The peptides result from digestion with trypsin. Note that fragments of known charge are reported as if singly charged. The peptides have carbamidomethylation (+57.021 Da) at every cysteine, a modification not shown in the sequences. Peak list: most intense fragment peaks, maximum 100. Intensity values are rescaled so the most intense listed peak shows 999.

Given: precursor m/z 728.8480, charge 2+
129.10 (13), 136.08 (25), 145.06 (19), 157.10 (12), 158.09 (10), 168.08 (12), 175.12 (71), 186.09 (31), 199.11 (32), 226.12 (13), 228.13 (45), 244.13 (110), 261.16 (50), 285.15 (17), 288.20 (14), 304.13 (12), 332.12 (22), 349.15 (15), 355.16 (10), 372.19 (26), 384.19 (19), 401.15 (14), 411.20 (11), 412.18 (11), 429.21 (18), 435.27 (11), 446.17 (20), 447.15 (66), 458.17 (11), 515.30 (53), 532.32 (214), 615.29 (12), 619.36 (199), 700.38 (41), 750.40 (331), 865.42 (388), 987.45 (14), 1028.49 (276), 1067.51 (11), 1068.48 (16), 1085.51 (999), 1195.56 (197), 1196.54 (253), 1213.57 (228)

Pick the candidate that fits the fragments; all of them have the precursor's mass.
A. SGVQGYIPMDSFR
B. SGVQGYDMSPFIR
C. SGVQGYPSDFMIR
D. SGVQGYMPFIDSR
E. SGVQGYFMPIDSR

B: SGVQGYDMSPFIR. b and y ions with a match: 9 for A, 14 for B, 10 for C, 10 for D and 10 for E.

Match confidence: 99%
Annotation: GV-CO internal (129.10) | imm. Y (136.08) | b2 (145.06) | GV internal (157.10) | y1-NH3 (158.09) | y1 (175.12) | QG internal (186.09) | b3-H2O (226.12) | VQ internal (228.13) | b3 (244.13) | GVQ internal (285.15) | y2 (288.20) | QGY internal (349.15) | b4-NH3 (355.16) | b4 (372.19) | b5-H2O (411.20) | b5-NH3 (412.18) | b5 (429.21) | y3 (435.27) | y4-NH3 (515.30) | y4 (532.32) | y5 (619.36) | y6 (750.40) | y7 (865.42) | y8 (1028.49) | y9-H2O (1067.51) | y9-NH3 (1068.48) | y9 (1085.51) | y10-H2O (1195.56) | y10-NH3 (1196.54) | y10 (1213.57)